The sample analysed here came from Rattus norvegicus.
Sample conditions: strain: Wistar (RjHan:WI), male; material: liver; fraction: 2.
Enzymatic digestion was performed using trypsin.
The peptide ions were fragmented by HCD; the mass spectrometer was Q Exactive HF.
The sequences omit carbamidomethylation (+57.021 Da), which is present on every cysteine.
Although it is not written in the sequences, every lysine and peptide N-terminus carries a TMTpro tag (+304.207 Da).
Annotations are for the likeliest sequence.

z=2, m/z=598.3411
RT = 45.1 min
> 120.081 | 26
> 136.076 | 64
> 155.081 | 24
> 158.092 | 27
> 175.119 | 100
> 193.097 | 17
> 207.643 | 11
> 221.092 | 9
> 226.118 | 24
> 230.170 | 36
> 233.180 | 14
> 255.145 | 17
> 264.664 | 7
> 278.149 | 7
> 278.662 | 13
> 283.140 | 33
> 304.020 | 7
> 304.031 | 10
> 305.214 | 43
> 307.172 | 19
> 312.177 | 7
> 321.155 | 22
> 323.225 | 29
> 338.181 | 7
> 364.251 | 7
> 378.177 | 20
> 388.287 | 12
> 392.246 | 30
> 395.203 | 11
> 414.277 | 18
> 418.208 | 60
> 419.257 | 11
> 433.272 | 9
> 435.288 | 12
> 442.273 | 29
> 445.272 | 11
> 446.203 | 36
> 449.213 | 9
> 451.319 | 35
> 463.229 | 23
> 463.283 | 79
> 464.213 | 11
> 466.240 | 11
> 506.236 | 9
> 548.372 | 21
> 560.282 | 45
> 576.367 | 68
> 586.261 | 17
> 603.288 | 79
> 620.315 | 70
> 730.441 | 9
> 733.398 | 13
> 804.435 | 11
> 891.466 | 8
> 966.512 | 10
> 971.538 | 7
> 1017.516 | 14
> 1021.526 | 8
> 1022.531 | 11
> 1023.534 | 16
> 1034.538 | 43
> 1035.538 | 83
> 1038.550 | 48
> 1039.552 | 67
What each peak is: y1 = 175.119, y2 = 338.181, y3 = 395.203, y4 = 466.240, y6 = 620.315, y7 = 733.398, y8 = 804.435, b1 = 392.246, b2 = 463.283, b3 = 576.367, b5 = 730.441, y1-NH3 = 158.092, y2-NH3 = 321.155, y3-NH3 = 378.177, y4-NH3 = 449.213, y5-NH3 = 506.236, y6-NH3 = 603.288, b2-H2O = 445.272, a1 = 364.251, a2 = 435.288, a3 = 548.372, internal PG = 155.081, internal GY-CO = 193.097, internal GY = 221.092, internal PGA = 226.118, internal PGAG = 283.140, internal PGAGY = 446.203, Imm-Y = 136.076, intact tag = 305.214
Best candidate: SAIPGAGYR, confident, 99%
PTMs: only the fixed ones
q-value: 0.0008
Measured neutral mass: 1194.668 Da
Termini: one end was not made by the enzyme